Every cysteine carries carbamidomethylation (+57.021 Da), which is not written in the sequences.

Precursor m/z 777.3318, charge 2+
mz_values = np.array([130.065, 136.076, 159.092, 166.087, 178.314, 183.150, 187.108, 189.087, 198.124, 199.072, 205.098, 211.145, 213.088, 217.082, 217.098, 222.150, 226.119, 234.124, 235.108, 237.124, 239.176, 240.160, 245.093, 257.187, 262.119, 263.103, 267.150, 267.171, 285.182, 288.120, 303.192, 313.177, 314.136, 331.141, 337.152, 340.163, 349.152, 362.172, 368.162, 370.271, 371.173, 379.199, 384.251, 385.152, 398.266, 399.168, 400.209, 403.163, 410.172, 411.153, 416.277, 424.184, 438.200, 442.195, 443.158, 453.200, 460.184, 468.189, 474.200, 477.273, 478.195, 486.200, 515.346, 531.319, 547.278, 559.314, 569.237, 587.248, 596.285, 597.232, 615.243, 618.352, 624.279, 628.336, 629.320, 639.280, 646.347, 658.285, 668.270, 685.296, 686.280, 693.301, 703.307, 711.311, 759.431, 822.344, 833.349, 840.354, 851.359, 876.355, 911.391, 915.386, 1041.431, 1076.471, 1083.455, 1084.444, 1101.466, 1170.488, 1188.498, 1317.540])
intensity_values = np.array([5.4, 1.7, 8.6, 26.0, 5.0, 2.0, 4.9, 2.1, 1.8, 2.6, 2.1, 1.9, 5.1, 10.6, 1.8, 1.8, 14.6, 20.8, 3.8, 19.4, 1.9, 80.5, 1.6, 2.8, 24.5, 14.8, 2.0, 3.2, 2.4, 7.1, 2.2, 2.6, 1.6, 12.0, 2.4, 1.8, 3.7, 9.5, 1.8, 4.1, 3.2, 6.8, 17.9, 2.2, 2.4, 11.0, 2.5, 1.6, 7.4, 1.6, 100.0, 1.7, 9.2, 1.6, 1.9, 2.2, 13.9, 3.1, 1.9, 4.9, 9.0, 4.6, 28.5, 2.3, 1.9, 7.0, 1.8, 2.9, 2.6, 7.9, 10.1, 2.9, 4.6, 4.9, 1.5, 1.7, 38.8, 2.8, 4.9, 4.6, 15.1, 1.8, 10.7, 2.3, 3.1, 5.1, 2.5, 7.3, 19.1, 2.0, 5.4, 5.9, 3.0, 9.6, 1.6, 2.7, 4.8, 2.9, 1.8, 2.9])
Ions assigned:
166.087,y1
237.124,y2
453.200,y4
639.280,y5
851.359,y7
1076.471,y9
262.119,b2
349.152,b3
478.195,b4
703.307,b6
915.386,b8
1101.466,b9
1188.498,b10
1317.540,b11
833.349,y7-H2O
245.093,b2-NH3
331.141,b3-H2O
460.184,b4-H2O
685.296,b6-H2O
686.280,b6-NH3
1083.455,b9-H2O
1084.444,b9-NH3
1170.488,b10-H2O
234.124,a2
288.120,internal SEA
314.136,internal SEP
385.152,internal WSE-H2O
399.168,internal PDW
403.163,internal WSE
438.200,internal PQPD
442.195,internal SEPQ
474.200,internal WSEA
486.200,internal PDWS
615.243,internal PDWSE
624.279,internal PQPDW
711.311,internal PQPDWS
159.092,Imm-W
Best hit: NFSEPQPDWSEAF
Match confidence: very strong, 99%
Bonds covered: 9 of 12
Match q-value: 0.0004
Protein match: Monocyte differentiation antigen CD14 (CD14, P08571)
Protein positions: 37-49
Organism: Homo sapiens
Residues whose order the peaks leave open: N1-F2, P5-Q6, P7-D8

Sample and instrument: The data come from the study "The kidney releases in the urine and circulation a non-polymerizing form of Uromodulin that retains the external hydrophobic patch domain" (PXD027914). Organism(s): Homo sapiens. Experimental condition: method: Orbitrap Fusion Lumos, chymotrypsin digest, EThcD. The digesting enzyme was chymotrypsin. The technique used to fragment the peptides was HCD.